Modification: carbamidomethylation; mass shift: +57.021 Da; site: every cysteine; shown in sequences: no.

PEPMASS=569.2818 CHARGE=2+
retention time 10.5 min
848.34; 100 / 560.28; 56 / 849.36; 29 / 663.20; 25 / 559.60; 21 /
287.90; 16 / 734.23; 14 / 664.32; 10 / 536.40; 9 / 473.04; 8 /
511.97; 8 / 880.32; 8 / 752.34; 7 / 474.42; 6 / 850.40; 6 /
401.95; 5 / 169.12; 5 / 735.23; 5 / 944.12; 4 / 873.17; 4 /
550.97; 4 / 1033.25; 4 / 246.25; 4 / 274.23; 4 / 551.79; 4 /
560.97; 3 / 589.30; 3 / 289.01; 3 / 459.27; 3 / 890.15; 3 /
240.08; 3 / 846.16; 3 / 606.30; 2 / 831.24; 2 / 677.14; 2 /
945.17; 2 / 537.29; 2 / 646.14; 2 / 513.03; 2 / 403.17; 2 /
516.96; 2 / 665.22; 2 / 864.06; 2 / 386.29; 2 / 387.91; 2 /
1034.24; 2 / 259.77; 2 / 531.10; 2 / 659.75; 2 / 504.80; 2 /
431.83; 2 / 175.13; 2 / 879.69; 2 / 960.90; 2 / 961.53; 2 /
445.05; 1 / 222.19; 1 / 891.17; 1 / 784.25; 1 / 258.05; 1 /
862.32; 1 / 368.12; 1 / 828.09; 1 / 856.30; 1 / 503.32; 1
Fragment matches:
- 560.28: precursor-H2O²⁺
- 734.23: y6-H2O
- 880.32: y7
- 752.34: y6
- 474.42: y4
- 274.23: y2
- 589.30: y5
- 240.08: b2-H2O
- 646.14: b5-H2O
Likeliest peptide: EKQYDAEVR, high, 99%
Theoretical neutral mass: 1136.5462 Da
Error: +2.5 ppm
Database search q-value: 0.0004
Organism: Trichococcus patagoniensis
Measured neutral mass: 1136.549 Da
Order not fixed by the main ion series: E1-K2, A6-E7, V8-R9

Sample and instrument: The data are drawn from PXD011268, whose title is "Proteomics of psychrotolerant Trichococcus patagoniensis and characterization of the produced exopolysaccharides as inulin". Species sampled: Trichococcus patagoniensis. The sample: strain: DSM 18806T; material: cells; treatment: growth at 0 °C; extract: French press lysate, in-gel tryptic digest; fraction: gel slice b. Proteins were digested with trypsin. Fragmentation: CID; instrument: LTQ Orbitrap. Fragment masses are of low resolution, good to about 0.5 m/z.